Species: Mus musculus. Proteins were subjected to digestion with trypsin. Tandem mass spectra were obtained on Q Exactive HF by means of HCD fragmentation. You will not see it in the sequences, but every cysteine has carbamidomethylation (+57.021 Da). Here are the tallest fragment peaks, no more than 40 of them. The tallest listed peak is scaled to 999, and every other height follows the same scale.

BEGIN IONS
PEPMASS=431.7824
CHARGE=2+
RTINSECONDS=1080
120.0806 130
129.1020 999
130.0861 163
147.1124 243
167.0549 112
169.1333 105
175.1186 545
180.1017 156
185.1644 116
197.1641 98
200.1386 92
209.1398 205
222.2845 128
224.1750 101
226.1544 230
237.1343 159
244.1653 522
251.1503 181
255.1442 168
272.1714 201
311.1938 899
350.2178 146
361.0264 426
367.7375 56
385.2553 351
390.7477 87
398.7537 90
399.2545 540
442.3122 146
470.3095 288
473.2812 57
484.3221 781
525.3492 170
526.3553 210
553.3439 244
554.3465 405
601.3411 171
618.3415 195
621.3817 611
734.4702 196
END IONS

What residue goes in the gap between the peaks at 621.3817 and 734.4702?
The gap equals 113.0885 and corresponds to leucine or isoleucine (L/I), which has a residue mass of 113.0841.

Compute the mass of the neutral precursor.
Mass (neutral) 861.550 Da, computed as (m/z − 1.00728) × 2.

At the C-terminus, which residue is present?
Residue: arginine (R).

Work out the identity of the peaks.
175.12 = y1 +R | 272.17 = y2 +P | 385.26 = y3 +I | 484.32 = y4 +V | 621.38 = y5 +H | 311.19 = y5++ | 734.47 = y6 +L | 367.74 = y6++ | 255.14 = y2-NH3 | 224.18 = b2-H2O | 350.22 = internal-LHV

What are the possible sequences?
KLHVIPR
Confidence: confident, 99%

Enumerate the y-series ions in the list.
y1, y2, y3, y4, y5 and y6.

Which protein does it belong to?
U3 small nucleolar RNA-interacting protein 2 (Rrp9, Q91WM3), residues 180 to 186.